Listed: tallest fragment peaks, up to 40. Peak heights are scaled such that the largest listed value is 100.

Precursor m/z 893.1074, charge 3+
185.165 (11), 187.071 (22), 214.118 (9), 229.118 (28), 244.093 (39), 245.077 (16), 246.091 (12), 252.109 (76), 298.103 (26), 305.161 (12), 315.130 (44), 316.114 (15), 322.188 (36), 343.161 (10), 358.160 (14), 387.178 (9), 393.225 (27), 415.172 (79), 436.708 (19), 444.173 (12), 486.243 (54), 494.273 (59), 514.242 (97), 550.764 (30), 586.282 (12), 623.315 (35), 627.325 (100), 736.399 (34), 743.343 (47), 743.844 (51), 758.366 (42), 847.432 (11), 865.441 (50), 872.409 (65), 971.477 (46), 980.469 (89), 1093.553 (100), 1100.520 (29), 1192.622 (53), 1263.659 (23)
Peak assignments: y2 +FR at 322.188, y3 +A at 393.225, y4 +T at 494.273, y5 +E at 623.315, y6 +L at 736.399, y7 +E at 865.441, y8 +D at 980.469, y9 +I at 1093.553, y10 +V at 1192.622, y11 +A at 1263.659, b2 +[Carbamyl]-AH at 252.109, b3 +Y at 415.172, b4 +V at 514.242, b5 +L at 627.325, b6 +M at 758.366, b7 +N at 872.409, b7(2+) at 436.708, b8 +V at 971.477, b8(2+) at 486.243, b9 +E at 1100.520, b9(2+) at 550.764, b10(2+) +A at 586.282, b13(2+) +DQA at 743.343, y2-17 at 305.161, y7-18 at 847.432, a3 at 387.178, int. AD at 187.071, int. NV at 214.118, int. VE at 229.118, int. DQ at 244.093, int. DE at 245.077, int. MN at 246.091, int. EAD-18 at 298.103, int. ADQ at 315.130, int. EAD at 316.114, int. NVE at 343.161, int. IDE at 358.160, int. EADQ at 444.173, b13(2+) M+1 at 743.844
Potential peptides:
- [Carbamyl]-AHYVLMNVEADQAVIDELETAFR	0.90
Mods: carbamylation on the N-terminus
Molecular formula: C117H181N31O39S
Precursor error: +5.6 ppm
Bond coverage: 19 of 22
Source protein: Small ribosomal subunit protein bS6 (rpsF, A0A191W130)
Organism: Vibrio anguillarum

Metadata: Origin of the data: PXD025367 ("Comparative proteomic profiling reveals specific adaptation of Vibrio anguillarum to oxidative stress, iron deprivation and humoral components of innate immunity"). Derived from Vibrio anguillarum. Peptides were generated by digestion with trypsin. Run on Q Exactive, fragmented with HCD.